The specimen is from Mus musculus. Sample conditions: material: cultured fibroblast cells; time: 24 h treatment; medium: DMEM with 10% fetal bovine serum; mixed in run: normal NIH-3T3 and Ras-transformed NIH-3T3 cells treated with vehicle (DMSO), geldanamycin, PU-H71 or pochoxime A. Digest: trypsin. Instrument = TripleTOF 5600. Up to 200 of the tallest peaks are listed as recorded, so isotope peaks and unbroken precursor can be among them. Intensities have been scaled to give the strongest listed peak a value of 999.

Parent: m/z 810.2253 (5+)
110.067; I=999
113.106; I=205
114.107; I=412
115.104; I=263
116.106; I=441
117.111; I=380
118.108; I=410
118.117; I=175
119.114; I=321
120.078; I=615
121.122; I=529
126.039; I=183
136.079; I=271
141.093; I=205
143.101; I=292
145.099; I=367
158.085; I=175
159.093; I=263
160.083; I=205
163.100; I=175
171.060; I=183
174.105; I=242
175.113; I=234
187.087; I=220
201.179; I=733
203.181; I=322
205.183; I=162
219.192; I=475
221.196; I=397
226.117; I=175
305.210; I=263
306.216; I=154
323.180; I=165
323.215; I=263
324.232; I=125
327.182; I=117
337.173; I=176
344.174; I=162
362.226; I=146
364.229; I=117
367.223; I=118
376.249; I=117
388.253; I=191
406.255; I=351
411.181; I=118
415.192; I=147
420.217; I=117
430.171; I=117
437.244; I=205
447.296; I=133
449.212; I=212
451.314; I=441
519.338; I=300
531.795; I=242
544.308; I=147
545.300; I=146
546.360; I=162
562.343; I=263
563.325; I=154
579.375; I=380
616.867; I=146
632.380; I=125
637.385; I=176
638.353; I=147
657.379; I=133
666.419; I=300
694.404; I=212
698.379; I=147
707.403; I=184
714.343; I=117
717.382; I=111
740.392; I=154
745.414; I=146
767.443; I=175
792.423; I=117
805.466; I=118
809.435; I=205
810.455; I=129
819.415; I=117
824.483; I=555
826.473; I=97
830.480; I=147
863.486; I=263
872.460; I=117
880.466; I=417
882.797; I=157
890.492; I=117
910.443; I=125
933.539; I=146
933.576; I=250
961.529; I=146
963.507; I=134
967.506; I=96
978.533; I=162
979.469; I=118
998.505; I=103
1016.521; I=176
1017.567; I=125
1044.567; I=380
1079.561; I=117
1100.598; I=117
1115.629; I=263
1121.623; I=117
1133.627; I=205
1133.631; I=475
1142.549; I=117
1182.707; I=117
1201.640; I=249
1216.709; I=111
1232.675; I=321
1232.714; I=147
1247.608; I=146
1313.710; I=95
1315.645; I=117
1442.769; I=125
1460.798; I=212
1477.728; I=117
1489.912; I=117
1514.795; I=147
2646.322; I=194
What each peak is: y1+ +K[iTRAQ8plex] (451.314), y2+ +Q (579.375), y3+ +D (694.404), y5+ +AD (880.466), b1+ +[iTRAQ8plex]-T (406.255), b2+ +I (519.338), b3+ +F (666.419), b4+ +T (767.443), b5+ +G (824.483), b6+ +H (961.529), b7++ +T (531.795), b8+ +A (1133.627), b9+ +V (1232.675), b11+ +VE (1460.798), y2-NH3+ (562.343), b7-H2O+ (1044.567), b8-H2O+ (1115.629), b10-H2O++ (657.379), b11-H2O+ (1442.769), b14-H2O++ (872.460), b21-H2O+ (2646.322), a6+ (933.539), W immonium (159.093), tag ion (305.210), reporter (113.106), reporter (114.107), reporter (115.104), reporter (116.106), reporter (117.111), reporter (118.108), reporter (118.117), reporter (119.114), reporter (121.122)
Interpretation: [iTRAQ8plex]-TIFTGHTAVVEDVSWHLLHESLFGSVADDQK[iTRAQ8plex]
Confidence: probable
PTMs: an iTRAQ 8-plex tag on the N-terminus and an iTRAQ 8-plex tag on K31
Theoretical neutral mass: 4046.0999 Da
Share of listed intensity explained: 36%
Bond coverage: 14 of 30
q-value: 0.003
Order not shown by the fragments: V10-E11, D12-V26, A27-D28